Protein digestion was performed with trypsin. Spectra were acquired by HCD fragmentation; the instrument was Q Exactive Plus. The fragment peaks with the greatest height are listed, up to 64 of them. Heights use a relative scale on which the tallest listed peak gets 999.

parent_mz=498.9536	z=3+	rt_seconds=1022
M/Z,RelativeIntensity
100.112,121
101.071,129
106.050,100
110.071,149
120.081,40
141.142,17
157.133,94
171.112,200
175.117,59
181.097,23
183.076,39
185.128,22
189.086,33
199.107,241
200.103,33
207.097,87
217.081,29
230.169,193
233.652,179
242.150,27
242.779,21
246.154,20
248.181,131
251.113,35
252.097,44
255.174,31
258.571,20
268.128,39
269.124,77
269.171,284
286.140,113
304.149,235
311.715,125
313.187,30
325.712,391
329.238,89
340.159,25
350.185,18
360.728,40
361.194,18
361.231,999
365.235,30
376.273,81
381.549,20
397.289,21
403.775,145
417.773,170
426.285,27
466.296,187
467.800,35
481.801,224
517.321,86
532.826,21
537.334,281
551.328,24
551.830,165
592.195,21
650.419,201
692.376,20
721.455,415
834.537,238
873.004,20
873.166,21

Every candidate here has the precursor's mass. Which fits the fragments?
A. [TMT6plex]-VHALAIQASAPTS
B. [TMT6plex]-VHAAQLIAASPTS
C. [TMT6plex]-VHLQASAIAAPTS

Answer A: [TMT6plex]-VHALAIQASAPTS. b and y ions matched in the spectrum: 16 for A, 10 for B and 6 for C.

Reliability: firm
Interpreted peaks: Imm-Q = 101.071 | y1 = 106.050 | Imm-H = 110.071 | int. AL-28 = 157.133 | int. PT-28 = 171.112 | int. PT-18 = 181.097 | int. AL = 185.128 | y2-18 = 189.086 | int. PT = 199.107 | int. QA = 200.103 | y2 = 207.097 | tag ion = 230.169 | b2^2+ = 233.652 | int. IQ = 242.150 | b3^2+ = 269.171 | y3-18 = 286.140 | y3 = 304.149 | int. AIQ = 313.187 | b4^2+ = 325.712 | b1 = 329.238 | b5^2+ = 361.231 | b6^2+ = 417.773 | b2 = 466.296 | b7^2+ = 481.801 | b8^2+ = 517.321 | b3 = 537.334 | b9-18^2+ = 551.830 | b4 = 650.419 | b5 = 721.455 | b6 = 834.537